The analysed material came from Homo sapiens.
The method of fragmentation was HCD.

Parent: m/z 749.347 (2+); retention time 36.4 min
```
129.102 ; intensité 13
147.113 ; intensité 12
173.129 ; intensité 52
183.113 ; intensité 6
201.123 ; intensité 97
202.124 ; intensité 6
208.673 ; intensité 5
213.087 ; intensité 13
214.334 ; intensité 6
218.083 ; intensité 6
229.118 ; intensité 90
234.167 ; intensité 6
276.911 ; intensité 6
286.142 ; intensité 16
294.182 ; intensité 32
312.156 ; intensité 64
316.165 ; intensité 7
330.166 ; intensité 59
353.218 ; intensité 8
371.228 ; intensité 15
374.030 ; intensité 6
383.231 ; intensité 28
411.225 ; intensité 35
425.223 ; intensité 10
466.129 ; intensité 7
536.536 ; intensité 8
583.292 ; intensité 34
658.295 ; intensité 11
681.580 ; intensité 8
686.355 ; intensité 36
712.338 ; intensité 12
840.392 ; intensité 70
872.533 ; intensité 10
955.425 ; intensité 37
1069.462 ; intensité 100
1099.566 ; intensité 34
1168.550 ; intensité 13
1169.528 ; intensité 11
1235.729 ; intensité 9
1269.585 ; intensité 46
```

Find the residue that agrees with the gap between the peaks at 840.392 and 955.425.
The two peaks differ by 115.033; this matches aspartate (D), residue mass 115.027.

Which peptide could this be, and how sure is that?
1. VETVNDGAESAMFK, 99%

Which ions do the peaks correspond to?
y10 1069.462
a2 201.123
b2 229.118
y8 840.392
b3-H2O 312.156
b3 330.166
y12 1269.585
y9 955.425
b4-H2O 411.225
y5 583.292
y2 294.182
y1-H2O 129.102
y1 147.113
y6 712.338
y3 425.223

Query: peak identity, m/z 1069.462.
The ion y10 accounts for m/z 1069.462: the last 10 residues (NDGAESAMFK), charge 1+.